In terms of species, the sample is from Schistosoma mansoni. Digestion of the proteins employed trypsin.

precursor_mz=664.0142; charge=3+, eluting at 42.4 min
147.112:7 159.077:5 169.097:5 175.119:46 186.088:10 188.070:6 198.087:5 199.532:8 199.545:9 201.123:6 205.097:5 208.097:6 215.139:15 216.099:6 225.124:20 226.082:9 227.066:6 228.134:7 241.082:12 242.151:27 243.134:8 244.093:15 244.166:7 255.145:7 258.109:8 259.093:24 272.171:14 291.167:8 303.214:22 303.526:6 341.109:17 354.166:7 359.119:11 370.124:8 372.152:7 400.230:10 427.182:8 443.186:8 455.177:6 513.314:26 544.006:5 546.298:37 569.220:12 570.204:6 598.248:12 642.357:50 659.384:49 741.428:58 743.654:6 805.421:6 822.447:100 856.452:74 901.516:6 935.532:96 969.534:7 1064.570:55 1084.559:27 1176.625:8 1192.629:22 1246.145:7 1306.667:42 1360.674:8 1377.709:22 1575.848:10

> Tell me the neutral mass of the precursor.
It comes to 1989.021 Da, via (m/z − 1.00728) × 3.

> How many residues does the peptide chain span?
Number of residues: 16.

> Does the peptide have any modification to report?
No, nothing to report.

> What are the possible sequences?
#1 LQEELANQELYINEKR: near certain, 99%

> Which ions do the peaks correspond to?
y6 at 822.447, y7 at 935.532, y8 at 1064.570, y5-NH3 at 642.357, y5 at 659.384, y1 at 175.119, y10 at 1306.667, y4 at 546.298, b2 at 242.151, internal EE at 259.093, y2 at 303.214, y9 at 1192.629, y11 at 1377.709, b2-NH3 at 225.124, internal EL-CO at 215.139, internal EE-H2O at 241.082, internal AN at 186.088, internal EL at 243.134, y11-NH3 at 1360.674, internal QE at 258.109, internal ANQE at 443.186, b3-NH3 at 354.166, internal IN at 228.134, internal NQE at 372.152, y6-NH3 at 805.421
Probably mixed in: QDDIDVEIQPR, 2+, precursor 664.33. Ions: b2 at 244.093, y2 at 272.171, b3 at 359.119, y3 at 400.230, y4 at 513.314, y6 at 741.428, y7 at 856.452, y8 at 969.534, y9 at 1084.559